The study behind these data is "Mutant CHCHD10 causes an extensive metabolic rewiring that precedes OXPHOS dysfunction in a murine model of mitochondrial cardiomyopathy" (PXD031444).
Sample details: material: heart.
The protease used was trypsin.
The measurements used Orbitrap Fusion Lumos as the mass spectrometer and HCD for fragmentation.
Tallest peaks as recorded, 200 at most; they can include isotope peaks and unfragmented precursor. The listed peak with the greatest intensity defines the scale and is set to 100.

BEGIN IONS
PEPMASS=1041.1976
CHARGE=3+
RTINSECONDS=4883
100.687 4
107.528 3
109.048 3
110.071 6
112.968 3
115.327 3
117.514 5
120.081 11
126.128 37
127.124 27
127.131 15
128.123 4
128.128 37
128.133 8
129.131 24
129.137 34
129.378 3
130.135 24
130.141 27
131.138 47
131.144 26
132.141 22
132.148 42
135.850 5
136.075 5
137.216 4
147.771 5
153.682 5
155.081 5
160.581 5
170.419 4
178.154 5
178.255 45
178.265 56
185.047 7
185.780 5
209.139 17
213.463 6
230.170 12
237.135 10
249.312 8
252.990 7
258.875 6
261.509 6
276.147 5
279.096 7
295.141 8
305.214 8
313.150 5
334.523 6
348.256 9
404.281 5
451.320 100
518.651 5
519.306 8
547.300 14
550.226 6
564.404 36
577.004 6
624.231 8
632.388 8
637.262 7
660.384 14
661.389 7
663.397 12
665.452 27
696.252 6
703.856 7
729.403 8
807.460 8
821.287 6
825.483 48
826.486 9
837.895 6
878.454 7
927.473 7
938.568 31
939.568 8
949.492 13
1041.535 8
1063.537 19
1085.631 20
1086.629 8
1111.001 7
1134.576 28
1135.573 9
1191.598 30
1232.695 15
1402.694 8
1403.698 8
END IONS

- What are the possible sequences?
  - HVGPGVLSMANAGPNTNGSQFFIC[Carbamidomethyl]TIK[TMTpro] [high]

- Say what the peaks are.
  imm. H (110.071), imm. F (120.081), tag reporter (126.128), tag reporter (127.124), tag reporter (127.131), tag reporter (128.123), tag reporter (128.128), tag reporter (128.133), tag reporter (129.131), tag reporter (129.137), tag reporter (130.135), tag reporter (130.141), tag reporter (131.138), tag reporter (131.144), tag reporter (132.141), tag reporter (132.148), internal GP (155.081), a2+ (209.139), b2+ (237.135), b3-H2O+ (276.147), internal PNT-H2O (295.141), intact tag (305.214), internal PNT (313.150), y1+ (451.320), a6+ (519.306), b6+ (547.300), y2+ (564.404), a7+ (632.388), b7+ (660.384), b7+ isotope (661.389), y3+ (665.452), b8-H2O+ (729.403), y4+ (825.483), y4+ isotope (826.486), b9+ (878.454), y5+ (938.568), y5+ isotope (939.568), b10+ (949.492), b11+ (1063.537), y6+ (1085.631), y6+ isotope (1086.629), b12+ (1134.576), b12+ isotope (1135.573), b13+ (1191.598), y7+ (1232.695), b15+ (1402.694), b15+ isotope (1403.698)

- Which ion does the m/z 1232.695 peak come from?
  Peak at m/z 1232.695, assigned y7+: the last 7 residues (FFICTIK), charge 1+.

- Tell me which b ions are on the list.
  b2, b6, b7, b9, b10, b11, b12, b13 and b15.

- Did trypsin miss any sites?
  No.

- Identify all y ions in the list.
  y1, y2, y3, y4, y5, y6 and y7.